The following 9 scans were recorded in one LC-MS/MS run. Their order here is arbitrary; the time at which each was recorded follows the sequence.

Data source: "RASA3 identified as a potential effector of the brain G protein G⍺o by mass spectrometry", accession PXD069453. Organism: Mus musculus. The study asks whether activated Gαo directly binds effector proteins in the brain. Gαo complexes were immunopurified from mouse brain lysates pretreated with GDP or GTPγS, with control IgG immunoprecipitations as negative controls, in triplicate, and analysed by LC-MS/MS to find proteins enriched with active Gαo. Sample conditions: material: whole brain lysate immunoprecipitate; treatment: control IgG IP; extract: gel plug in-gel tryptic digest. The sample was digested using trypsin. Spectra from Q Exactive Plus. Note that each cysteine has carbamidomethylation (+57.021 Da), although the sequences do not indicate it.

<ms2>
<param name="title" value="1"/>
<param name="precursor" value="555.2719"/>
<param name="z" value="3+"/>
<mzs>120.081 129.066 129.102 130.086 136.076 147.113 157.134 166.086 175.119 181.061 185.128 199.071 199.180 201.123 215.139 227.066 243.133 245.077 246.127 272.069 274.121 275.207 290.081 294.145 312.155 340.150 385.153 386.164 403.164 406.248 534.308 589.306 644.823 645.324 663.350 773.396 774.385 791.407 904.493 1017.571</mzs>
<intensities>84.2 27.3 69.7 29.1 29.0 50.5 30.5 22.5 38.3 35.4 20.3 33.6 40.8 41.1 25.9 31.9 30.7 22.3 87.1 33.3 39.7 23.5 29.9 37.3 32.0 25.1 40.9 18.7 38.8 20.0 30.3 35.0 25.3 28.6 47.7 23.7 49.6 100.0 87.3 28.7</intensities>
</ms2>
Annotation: y1 +K 147.11, y2 +K 275.21, y3 +M 406.25, y4 +Q 534.31, y5 +E 663.35, y6 +Q 791.41, y7 +I 904.49, y8 +L 1017.57, y9++ +C 589.31, b2 +ED 245.08, y1-H2O 129.10, y1-NH3 130.09, y6-H2O 773.40, y6-NH3 774.39, y10-H2O++ 644.82, b2-H2O 227.07, b3-H2O 340.15, int. LE-CO 215.14, int. LE 243.13, int. CL-CO 246.13, int. EC-H2O 272.07, int. CL 274.12, int. EC 290.08, int. LEC-H2O 385.15, int. QEQ 386.16, int. LEC 403.16, y10-H2O++ isotope 645.32
Match: EDLECLIQEQMKK, probability 0.99
Elution time: 118.4 minutes

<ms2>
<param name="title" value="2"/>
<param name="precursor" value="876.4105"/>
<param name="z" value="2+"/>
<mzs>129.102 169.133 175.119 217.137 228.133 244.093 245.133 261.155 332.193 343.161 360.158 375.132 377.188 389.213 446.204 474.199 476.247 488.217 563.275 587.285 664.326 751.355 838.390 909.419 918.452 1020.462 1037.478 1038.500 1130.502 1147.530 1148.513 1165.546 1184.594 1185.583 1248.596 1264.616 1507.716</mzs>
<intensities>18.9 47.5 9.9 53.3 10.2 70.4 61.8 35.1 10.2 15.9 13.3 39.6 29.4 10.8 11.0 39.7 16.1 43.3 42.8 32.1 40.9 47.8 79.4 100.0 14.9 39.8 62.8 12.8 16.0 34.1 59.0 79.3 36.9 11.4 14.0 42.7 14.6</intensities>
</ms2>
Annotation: y2 +NK 261.16, y3 +A 332.19, y4 +G 389.21, y5 +S 476.25, y6 +S 563.28, y7 +T 664.33, y8 +S 751.36, y9 +S 838.39, y10 +A 909.42, y11 +Q 1037.48, y12 +Q 1165.55, y13 +V 1264.62, y15 +DQ 1507.72, b2 +IM 245.13, b3 +D 360.16, b4 +Q 488.22, b5 +V 587.29, y1-H2O 129.10, y10-H2O++ 446.20, y11-NH3 1020.46, y12-H2O 1147.53, y12-NH3 1148.51, a2 217.14, int. QV 228.13, int. DQ 244.09, int. DQV 343.16, int. MDQ 375.13, int. MDQV 474.20
Match: IMDQVQQASSTSSGANK, probability 0.90
Elution time: 45.3 minutes

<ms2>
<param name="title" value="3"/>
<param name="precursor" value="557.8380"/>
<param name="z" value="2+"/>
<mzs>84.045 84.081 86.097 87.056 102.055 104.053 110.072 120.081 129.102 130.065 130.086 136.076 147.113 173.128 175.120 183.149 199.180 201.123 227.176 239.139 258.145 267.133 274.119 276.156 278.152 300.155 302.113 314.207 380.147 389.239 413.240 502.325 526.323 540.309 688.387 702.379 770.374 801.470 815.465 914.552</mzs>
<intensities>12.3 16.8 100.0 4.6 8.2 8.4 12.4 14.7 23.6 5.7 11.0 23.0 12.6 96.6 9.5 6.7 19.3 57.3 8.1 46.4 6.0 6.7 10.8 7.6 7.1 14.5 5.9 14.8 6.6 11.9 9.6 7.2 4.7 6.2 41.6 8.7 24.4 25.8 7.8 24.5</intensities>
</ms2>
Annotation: y1 +K 147.11, y2 +E 276.16, y3 +L 389.24, y4 +I 502.33, y6 +GE 688.39, y7 +I 801.47, y8 +L 914.55, b2 +SI 201.12, b3 +L 314.21, y1-H2O 129.10, y1-NH3 130.09, y2-H2O 258.15, a2 173.13, int. IL-CO 199.18, int. IL 227.18, int. IGE 300.16, int. LIGE 413.24, Imm-E-H2O 84.05, Imm-K-NH3 84.08, Imm-L/I 86.10, Imm-E 102.06
Match: SILIGEILEK, probability 0.99
Elution time: 130.8 minutes

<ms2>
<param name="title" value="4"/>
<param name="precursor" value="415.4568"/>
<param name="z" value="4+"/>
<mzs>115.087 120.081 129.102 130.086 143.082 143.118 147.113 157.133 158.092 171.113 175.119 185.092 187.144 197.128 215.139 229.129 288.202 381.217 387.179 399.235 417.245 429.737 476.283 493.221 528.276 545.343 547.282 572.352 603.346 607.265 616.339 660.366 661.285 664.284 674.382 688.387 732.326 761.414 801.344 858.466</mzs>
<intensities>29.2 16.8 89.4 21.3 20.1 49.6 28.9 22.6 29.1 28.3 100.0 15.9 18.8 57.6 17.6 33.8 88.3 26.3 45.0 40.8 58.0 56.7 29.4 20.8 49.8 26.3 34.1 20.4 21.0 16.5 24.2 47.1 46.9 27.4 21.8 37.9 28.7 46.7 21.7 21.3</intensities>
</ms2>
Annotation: y1 +R 175.12, y2 +I 288.20, y3 +E 417.25, y4 +K 545.34, y5 +E 674.38, y6 +S 761.41, y7 +P 858.47, y7++ 429.74, b4 493.22, b5 +N 607.27, b6 +G 664.28, b7 +H 801.34, y1-NH3 158.09, y3-H2O 399.24, a2 197.13, int. PS 185.09
Match: [Gln->pyro-Glu]-QLMHNGHPSEKEIR, probability 0.99
Elution time: 45.5 minutes

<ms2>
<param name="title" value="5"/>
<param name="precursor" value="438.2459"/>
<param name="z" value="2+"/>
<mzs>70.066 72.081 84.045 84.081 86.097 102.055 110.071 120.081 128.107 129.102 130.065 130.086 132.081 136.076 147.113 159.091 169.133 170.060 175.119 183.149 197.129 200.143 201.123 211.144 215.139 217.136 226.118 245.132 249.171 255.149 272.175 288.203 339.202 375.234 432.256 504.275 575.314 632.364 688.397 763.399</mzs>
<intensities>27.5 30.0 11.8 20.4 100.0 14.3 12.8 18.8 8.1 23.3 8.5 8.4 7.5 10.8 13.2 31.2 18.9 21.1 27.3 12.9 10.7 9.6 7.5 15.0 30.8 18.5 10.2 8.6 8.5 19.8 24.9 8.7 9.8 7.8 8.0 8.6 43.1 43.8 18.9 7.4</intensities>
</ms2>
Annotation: y1 +R 175.12, y2 +I 288.20, y3 +S 375.23, y4 +E 504.28, y5 +A 575.31, y6 +L 688.40, a2 272.18, Imm-E-H2O 84.05, Imm-L/I 86.10, Imm-E 102.06, Imm-W 159.09
Match: WLAESIR as its M+1 isotope, probability 0.90; else KDKVEEK, probability 0.05
More than one peptide fits the precursor and some of the fragments.
Elution time: 77.8 minutes

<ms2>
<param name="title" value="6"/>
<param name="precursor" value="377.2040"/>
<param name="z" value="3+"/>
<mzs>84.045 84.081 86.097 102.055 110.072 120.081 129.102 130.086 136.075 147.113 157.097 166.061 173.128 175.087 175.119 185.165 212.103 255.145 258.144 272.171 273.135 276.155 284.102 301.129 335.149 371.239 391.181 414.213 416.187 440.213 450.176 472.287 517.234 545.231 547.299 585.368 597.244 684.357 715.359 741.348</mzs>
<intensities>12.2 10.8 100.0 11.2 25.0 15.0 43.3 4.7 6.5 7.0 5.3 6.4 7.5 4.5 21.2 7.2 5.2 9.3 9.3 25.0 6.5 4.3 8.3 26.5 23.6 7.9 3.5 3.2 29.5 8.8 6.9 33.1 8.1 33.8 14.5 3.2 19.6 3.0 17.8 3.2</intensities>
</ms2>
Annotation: y1 +R 175.12, y2 +P 272.17, y3 +V 371.24, y4 +T 472.29, y5 +L 585.37, b4 416.19, b5 +E 545.23, y2-NH3 255.15, b7-H2O 741.35, a5 517.23, Imm-E-H2O 84.05, Imm-L/I 86.10, Imm-E 102.06
Match: RGSDELTVPR, probability 0.99
Elution time: 47.5 minutes

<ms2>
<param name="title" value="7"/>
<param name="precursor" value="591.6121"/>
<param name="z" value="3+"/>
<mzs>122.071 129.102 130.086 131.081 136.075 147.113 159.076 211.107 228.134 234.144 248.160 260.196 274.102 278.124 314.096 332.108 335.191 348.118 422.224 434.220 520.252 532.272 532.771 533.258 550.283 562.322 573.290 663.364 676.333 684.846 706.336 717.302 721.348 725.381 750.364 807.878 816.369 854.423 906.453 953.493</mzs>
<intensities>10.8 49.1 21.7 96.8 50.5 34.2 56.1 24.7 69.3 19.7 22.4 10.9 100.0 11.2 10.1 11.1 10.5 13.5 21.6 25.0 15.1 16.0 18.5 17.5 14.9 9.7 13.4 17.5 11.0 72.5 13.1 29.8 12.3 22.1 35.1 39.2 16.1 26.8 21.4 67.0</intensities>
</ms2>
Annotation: y1 +K 147.11, y2 +S 234.14, y3 +T 335.19, y4 +S 422.22, y5 +Q 550.28, y6 +L 663.36, y12++ 684.85, y13++ +M 750.36, y14++ +D 807.88, b2 +SA 159.08, b3 +D 274.10, y1-H2O 129.10, y1-NH3 130.09, y5-H2O 532.27, y5-NH3 533.26, y12-NH3++ 676.33, a2 131.08
Match: SADMPEREGHLQSTSK, probability 0.99
Elution time: 32.8 minutes

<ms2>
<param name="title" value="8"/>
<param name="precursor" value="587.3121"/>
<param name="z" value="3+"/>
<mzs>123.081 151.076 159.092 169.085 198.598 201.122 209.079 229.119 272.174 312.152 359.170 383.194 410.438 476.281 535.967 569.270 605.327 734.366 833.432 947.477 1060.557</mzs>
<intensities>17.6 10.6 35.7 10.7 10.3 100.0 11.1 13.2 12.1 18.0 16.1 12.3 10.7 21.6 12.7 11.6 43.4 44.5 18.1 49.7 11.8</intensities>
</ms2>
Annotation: y4 476.28, y5 +E 605.33, y6 +E 734.37, y7 +V 833.43, y8 +N 947.48, y9 +I 1060.56, b2 +DI 229.12, y6-NH3++ 359.17, b3-H2O 312.15, b4-H2O 383.19, b5-H2O 569.27, a2 201.12, Imm-W 159.09
Match: DITAWLINVEESLTR, probability 0.99
Elution time: 172.7 minutes

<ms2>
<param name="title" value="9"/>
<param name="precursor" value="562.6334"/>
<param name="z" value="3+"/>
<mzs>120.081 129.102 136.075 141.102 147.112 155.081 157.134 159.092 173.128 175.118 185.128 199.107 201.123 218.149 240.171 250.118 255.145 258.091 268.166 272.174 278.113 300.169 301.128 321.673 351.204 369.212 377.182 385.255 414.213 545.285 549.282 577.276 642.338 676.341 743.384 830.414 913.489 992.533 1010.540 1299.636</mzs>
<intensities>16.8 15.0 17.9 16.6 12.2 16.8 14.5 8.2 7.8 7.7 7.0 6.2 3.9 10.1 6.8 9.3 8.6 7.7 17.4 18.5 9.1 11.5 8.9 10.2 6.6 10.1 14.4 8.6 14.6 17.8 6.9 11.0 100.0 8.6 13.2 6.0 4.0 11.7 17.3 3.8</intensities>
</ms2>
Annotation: y1 +R 175.12, y2 +P 272.17, y3 +L 385.26, y4 +C 545.29, y5 +P 642.34, y5++ 321.67, y6 +T 743.38, y8 +GL 913.49, y9 +P 1010.54, b2 +LW 300.17, b3 +N 414.21, b4 +Y 577.28, b5 +V 676.34, b7 +PG 830.41, y2-NH3 255.15, y9-H2O 992.53, a4 549.28, int. PG 155.08, int. TP 199.11, int. NY-CO 250.12, int. PC 258.09, int. PGL 268.17, int. NY 278.11, int. WN 301.13, int. PGLT 369.21, int. NYV 377.18, Imm-Y 136.08, Imm-W 159.09
Match: LWNYVPGLTPCLPR, probability 0.99
Elution time: 144.3 minutes